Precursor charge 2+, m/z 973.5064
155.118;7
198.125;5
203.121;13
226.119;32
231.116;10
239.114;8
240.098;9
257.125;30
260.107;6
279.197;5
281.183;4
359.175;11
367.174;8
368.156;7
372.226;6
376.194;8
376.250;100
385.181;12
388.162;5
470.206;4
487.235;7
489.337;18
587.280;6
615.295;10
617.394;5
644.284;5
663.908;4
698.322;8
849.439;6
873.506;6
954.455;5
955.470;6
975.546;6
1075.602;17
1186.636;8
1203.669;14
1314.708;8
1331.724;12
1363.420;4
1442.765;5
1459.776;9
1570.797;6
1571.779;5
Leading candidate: VMQQQQQTTQQQLPQK(+4.03) (prob. 99%)
Molecular formula: C80H132[2H]4N26O28S
Calculated mass: 1944.9989 Da
Error: -0.3 ppm
Cleavages seen: 11 of 15
Species: Homo sapiens
Measured neutral mass: 1944.998 Da
Stretches of unproven order: V1-M2, Q15-K16
Annotation: 198.125 -> int(PQ-CO), 203.121 -> a2, 226.119 -> int(PQ), 231.116 -> b2, 257.125 -> int(QQ), 260.107 -> int(MQ), 279.197 -> y2, 359.175 -> b3, 376.250 -> y3, 385.181 -> int(QQQ), 388.162 -> int(MQQ), 470.206 -> b4-NH3, 487.235 -> b4, 489.337 -> y4, 615.295 -> b5, 617.394 -> y5, 849.439 -> y14-H2O 2+, 873.506 -> y7, 954.455 -> b8-H2O, 1075.602 -> y9, 1186.636 -> y10-NH3, 1203.669 -> y10, 1314.708 -> y11-NH3, 1331.724 -> y11, 1442.765 -> y12-NH3, 1459.776 -> y12, 1570.797 -> y13-NH3

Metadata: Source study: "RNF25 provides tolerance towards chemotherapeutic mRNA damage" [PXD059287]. Source species: Homo sapiens. Conditions of this sample: strain: HAP1; material: cells; dose: 5 µM; time: 4 hours; extract: diGly (ubiquitin remnant) peptide enrichment. The digesting enzyme was trypsin. Fragmentation by HCD; spectra measured on Q Exactive Plus.